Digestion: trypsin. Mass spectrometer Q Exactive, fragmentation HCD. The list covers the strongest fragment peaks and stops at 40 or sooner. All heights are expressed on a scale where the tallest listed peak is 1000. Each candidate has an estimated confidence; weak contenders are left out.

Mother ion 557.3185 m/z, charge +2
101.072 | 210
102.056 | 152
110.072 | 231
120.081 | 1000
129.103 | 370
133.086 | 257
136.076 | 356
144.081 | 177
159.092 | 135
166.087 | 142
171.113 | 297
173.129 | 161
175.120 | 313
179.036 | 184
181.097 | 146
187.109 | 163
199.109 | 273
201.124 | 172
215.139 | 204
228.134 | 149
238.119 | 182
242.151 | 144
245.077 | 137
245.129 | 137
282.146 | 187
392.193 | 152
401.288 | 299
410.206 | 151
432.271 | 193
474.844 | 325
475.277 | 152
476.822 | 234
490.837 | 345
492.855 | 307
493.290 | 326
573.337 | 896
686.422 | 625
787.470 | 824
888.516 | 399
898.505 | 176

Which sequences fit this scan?
AGPTTLGDLLR
Match confidence: confident, 99%

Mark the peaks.
101.07: a2
175.12: y1
401.29: y3
410.21: b5-H2O
493.29: y9++
573.34: y5
686.42: y6
787.47: y7
888.52: y8

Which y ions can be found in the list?
y1, y3, y5, y6, y7, y8 and y9.

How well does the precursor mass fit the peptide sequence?
Calculation gives m/z 557.3168, hence an error of +3.1 ppm.

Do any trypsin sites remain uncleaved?
Missed cleavages: none.

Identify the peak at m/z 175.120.
m/z 175.120 is labelled y1, which refers to the last residue (R), charge 1+.